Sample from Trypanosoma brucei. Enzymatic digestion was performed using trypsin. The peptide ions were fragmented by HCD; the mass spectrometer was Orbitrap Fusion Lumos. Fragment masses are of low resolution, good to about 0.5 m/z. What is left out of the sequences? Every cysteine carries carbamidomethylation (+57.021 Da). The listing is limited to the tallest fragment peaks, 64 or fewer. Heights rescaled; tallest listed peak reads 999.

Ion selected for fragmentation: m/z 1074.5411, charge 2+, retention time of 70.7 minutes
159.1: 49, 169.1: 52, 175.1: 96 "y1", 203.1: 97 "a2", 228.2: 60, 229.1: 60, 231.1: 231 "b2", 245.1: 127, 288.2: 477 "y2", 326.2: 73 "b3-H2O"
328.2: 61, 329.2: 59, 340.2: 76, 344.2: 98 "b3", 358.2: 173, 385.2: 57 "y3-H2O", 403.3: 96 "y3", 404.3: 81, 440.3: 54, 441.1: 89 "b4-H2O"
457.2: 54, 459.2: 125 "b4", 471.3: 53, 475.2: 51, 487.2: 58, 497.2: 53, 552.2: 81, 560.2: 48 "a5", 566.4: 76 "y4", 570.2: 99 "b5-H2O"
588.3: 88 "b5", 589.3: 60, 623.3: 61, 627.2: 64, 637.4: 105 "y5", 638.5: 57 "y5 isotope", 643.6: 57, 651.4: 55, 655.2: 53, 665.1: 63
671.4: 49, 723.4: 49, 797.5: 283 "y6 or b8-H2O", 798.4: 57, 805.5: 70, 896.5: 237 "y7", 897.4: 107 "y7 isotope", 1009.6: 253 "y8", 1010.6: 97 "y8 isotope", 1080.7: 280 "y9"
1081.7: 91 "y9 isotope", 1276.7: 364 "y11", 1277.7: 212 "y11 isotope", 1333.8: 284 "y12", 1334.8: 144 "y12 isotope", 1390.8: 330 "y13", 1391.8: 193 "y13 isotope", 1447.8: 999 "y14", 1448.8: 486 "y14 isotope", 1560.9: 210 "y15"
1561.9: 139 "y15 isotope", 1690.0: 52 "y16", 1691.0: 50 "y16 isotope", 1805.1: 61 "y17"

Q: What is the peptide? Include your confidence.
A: {"TELDELGGGPVALVCAYDLR": "99%"}

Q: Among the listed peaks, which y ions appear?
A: y1, y2, y3, y4, y5, y7, y8, y9, y11, y12, y13, y14, y15, y16 and y17.

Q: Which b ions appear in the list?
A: b2, b3, b4 and b5.

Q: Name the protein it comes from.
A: Aldehyde dehydrogenase domain-containing protein (Tb08.6H23.40, Q57U66), residues 519 to 538.

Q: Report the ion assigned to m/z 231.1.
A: Peak at m/z 231.1, assigned b2: the first 2 residues (TE), charge 1+.